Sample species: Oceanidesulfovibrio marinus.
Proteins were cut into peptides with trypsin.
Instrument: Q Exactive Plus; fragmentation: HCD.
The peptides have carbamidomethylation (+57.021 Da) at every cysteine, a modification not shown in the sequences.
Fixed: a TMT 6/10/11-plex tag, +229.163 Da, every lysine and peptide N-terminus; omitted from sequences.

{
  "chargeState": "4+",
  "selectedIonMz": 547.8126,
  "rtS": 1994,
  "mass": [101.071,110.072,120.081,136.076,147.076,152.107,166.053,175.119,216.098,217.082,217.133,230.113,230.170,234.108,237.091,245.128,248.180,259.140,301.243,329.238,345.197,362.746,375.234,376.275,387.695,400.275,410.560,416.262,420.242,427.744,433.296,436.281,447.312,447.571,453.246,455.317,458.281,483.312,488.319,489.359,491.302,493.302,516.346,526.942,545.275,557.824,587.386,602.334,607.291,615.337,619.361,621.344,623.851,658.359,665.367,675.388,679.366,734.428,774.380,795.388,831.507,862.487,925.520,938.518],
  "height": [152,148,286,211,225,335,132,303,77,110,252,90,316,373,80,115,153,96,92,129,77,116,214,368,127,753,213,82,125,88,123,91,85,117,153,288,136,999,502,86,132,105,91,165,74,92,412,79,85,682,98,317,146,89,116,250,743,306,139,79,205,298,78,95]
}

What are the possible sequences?
* KHFNEDQPFVLVTR 0.99

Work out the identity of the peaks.
101.07 is imm Q | 110.07 is imm H | 120.08 is imm F | 175.12 is y1 | 230.17 is cleaved tag | 259.14 is y2-NH3 | 362.75 is b2++ | 375.23 is y3 | 410.56 is b6+++ | 436.28 is b3++ | 453.25 is b7+++ | 488.32 is y4 | 493.30 is b4++ | 557.82 is b5++ | 587.39 is y5 | 615.34 is b6++ | 679.37 is b7++ | 831.51 is y7

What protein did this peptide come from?
DUF3574 domain-containing protein (E8L03_19990, A0ABX6NKC9), residues 130 to 143; the same sequence is also encoded elsewhere (other genes: 1).

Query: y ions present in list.
y1, y3, y4, y5 and y7.